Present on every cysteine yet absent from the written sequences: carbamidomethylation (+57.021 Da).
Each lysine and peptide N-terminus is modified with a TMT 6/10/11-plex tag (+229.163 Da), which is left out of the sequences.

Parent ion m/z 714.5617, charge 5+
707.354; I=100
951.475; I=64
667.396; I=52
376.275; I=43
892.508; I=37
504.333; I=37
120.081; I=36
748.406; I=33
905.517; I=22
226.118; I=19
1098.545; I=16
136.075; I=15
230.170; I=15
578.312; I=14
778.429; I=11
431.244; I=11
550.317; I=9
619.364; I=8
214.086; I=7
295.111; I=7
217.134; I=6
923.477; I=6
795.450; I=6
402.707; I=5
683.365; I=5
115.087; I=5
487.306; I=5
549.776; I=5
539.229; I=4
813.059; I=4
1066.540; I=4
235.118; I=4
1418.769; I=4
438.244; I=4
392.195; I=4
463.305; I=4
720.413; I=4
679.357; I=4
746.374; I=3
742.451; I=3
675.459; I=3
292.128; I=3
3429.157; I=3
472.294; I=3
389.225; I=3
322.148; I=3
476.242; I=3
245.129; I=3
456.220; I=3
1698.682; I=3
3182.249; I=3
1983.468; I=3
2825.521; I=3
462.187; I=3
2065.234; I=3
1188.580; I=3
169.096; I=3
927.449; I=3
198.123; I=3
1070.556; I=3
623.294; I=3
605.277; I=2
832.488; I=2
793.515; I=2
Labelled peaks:
376.275: y_1
504.333: y_2
667.396: y_3
795.450: y_4
892.508: y_5
1418.769: y_10
431.244: b_2
578.312: b_3
707.354: b_4
951.475: b_6
1098.545: b_7
487.306: y_2-NH3
778.429: y_4-NH3
438.244: y_5-NH3++
550.317: a_3
679.357: a_4
923.477: a_6
169.096: int PA
198.123: int PQ-CO
217.134: int PF-CO
226.118: int PQ
235.118: int PH
245.129: int PF
292.128: int QY
295.111: int FM(+15.99)
322.148: int PHS
392.195: int PFF
456.220: int PWTA
539.229: int PFFM(+15.99)
605.277: int PHSPW
120.081: immonium F
136.075: immonium Y
230.170: intact tag
Sequences that fit: {"SNFEPFFM(+15.99)MIATPAPHSPWTAAPQYQK": "fair", "SNFEPFFMM(+15.99)IATPAPHSPWTAAPQYQK": "speculative"}
Protein match: N-acetylglucosamine-6-sulfatase (GNS, P15586) | Species: Homo sapiens | Measured neutral mass: 3567.772 Da

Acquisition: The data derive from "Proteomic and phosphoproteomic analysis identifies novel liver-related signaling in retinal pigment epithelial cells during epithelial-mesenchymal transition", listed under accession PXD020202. Sample from Homo sapiens. Digested with trypsin. Acquisition was done on Q Exactive. The peak lists were processed by MaxQuant, which moves fragments of known charge to their 1+ m/z.